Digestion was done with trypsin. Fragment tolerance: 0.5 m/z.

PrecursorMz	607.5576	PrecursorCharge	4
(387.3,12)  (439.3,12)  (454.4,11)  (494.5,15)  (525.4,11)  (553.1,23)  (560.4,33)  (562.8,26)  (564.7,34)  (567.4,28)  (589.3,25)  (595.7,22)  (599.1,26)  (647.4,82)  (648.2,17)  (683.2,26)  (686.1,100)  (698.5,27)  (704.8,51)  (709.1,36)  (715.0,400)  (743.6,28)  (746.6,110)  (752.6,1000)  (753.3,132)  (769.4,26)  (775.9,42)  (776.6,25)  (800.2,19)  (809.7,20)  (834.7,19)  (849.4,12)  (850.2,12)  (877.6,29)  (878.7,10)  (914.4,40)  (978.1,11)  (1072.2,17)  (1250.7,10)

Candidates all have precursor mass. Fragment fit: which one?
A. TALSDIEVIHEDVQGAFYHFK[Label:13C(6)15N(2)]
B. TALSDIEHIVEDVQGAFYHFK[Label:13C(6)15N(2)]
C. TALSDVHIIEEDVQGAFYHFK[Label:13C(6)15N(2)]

The answer is A. Matched b and y ions stand at 13 for A, 11 for B and 9 for C.

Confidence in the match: 99%
Assignments: 553.1: y9^2; 595.7: b11-H2O^2; 647.4: y16^3; 686.1: y17^3; 715.0: y18^3; 743.6: y12^2; 746.6: y19-H2O^3; 752.6: y19^3; 775.9: b14^2; 877.6: y7; 878.7: y7 13C